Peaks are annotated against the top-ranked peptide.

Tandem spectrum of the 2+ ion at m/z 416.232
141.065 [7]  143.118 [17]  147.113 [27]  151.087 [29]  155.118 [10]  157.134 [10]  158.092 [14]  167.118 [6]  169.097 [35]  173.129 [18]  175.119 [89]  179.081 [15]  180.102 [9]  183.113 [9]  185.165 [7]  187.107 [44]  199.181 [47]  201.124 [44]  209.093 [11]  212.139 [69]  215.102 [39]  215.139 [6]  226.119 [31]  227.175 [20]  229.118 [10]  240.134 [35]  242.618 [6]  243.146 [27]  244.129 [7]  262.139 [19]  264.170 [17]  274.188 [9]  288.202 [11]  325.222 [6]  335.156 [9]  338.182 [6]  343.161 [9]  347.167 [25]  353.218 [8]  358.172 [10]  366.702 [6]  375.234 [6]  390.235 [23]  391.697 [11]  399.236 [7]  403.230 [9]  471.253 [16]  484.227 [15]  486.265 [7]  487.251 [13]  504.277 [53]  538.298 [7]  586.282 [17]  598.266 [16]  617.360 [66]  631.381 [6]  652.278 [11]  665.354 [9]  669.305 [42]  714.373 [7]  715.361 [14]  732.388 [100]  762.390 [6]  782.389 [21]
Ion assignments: 147.11: y1 | 187.11: a2 | 215.10: b2 | 244.13: y2-H2O | 262.14: y2 | 343.16: internal DIN | 358.17: internal NKD | 390.24: y3 | 471.25: internal DINK | 486.27: y4-H2O | 487.25: y4-NH3 | 504.28: y4 | 617.36: y5 | 714.37: y6-H2O | 715.36: y6-NH3 | 732.39: y6
Best candidate: VDINKDK
Confidence in the match: 99%
Alternative assignments: none
Modifications: none | Elemental formula: C35H62N10O13 | Backbone bonds with an ion: 6 of 6 | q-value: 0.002 | Observed mass: 830.449 Da | Peptide ends: one end was not made by the enzyme | Stretches of unproven order: none

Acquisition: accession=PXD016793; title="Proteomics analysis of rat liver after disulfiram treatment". Biological source: Rattus norvegicus. Sample details: strain: Sprague-Dawley; material: liver; treatment: disulfiram; dose: 100 mg/kg body weight; medium: standard diet; time: 12 weeks. Proteins were proteolysed with trypsin. Acquired on Q Exactive with HCD.